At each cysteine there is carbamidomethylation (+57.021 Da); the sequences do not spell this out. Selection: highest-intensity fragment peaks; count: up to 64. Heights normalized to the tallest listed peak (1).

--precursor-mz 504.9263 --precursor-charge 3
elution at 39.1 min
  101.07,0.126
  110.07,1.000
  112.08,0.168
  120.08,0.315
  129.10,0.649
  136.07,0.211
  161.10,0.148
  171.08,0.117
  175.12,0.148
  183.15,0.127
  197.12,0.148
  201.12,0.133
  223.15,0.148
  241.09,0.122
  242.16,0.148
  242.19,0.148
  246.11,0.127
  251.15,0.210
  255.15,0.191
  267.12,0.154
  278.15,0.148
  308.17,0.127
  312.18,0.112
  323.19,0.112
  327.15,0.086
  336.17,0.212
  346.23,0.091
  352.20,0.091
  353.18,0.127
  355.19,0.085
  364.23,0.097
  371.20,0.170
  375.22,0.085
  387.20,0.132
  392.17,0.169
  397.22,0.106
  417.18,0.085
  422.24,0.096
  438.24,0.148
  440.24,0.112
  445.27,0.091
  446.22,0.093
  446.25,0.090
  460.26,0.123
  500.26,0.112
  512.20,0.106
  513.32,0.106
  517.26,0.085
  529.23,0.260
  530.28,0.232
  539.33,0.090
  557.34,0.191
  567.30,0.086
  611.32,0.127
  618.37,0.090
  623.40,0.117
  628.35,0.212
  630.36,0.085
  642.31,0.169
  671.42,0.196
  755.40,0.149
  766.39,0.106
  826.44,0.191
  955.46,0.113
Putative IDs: {"TSQLQEALLHCGR": 0.99}
Modified residues: only the fixed ones
Chemical formula: C62H105N21O21S
Backbone bonds with an ion: 7 of 12
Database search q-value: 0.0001
Protein: Dystonin (Dst, Q91ZU6)
Stretches of unproven order: T1-Q5, C11-G12
Fragment matches: {"175.12": "y1", "392.17": "y3", "529.23": "y4", "642.31": "y5", "755.40": "y6", "826.44": "y7", "955.46": "y8", "512.20": "y4-17", "364.23": "int. LLH", "101.07": "Imm-Q", "110.07": "Imm-H"}

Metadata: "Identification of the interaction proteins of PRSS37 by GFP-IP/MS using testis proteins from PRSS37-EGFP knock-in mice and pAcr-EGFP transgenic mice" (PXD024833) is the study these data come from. Sampled organism(s): Mus musculus. Conditions of this sample: material: testis; genotype: PRSS37-EGFP knock-in heterozygous; extract: anti-GFP immunoprecipitation. Enzyme: trypsin. The instrument was TripleTOF 5600.